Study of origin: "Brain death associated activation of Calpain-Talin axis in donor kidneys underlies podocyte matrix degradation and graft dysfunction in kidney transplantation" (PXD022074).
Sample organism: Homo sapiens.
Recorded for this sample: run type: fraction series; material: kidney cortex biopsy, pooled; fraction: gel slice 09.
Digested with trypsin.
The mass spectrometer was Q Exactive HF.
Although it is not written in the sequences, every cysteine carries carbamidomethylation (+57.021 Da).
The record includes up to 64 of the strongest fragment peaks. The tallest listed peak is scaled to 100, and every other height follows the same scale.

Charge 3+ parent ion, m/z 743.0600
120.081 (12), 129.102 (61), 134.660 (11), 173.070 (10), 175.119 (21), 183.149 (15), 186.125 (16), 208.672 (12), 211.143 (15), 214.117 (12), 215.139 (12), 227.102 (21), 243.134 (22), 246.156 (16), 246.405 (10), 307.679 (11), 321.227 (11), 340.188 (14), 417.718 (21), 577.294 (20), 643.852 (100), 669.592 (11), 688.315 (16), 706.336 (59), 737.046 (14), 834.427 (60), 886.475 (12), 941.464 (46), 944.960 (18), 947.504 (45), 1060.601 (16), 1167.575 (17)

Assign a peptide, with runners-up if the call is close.
KPLLEMNDPELLKETTEAR (prob. 99%)

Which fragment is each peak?
175.119  y1
183.149  internal-PL-CO
211.143  internal-PL
215.139  internal-LE-CO
227.102  internal-PE
243.134  internal-LE
246.156  y2
321.227  b3-H2O
340.188  internal-PEL
417.718  y7++
577.294  y5
643.852  y11++
688.315  y6-H2O
706.336  y6
737.046  prec-H2O+++
834.427  y7
941.464  b8
944.960  y16++
947.504  y8
1060.601  y9
1167.575  b10

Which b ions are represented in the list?
b8 and b10.

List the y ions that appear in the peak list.
y1, y2, y5, y6, y7, y8, y9, y11 and y16.